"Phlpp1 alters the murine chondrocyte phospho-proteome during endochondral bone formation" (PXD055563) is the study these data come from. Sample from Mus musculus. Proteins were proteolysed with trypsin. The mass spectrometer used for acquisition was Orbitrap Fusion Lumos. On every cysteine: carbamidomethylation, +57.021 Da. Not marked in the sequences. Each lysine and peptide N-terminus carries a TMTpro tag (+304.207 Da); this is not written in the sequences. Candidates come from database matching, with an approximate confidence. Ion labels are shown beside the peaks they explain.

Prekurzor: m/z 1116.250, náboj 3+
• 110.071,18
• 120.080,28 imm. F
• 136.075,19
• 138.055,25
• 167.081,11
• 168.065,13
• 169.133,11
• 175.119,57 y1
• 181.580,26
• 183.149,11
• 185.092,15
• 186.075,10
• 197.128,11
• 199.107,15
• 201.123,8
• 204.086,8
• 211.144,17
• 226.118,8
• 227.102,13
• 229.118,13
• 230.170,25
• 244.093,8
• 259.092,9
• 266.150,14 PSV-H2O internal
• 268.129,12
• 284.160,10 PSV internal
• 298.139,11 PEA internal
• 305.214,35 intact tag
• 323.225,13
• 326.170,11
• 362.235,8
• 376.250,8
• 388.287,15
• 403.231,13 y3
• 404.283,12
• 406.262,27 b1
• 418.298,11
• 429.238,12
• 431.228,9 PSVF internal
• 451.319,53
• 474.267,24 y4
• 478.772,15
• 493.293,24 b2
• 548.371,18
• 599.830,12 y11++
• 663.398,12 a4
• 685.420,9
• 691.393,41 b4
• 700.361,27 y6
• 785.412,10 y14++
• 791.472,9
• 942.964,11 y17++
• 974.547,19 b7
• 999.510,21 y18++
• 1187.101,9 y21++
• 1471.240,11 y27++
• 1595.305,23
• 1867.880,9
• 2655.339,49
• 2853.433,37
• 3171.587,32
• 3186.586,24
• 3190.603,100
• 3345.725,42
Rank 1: TSPTPSVFVELGEEELEAVTARPEAVER [fairly high, 90%]
Modified residues: only the fixed ones
Molecular formula: C140[13C]7H237N35[15N]2O51
Calculated monoisotopic mass: 3345.7265 Da
Matched intensity: 34%
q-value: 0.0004
Protein: Bcl-2-like protein 13 (Bcl2l13, P59017)
Location: 342-369
Precursor neutral mass: 3345.728 Da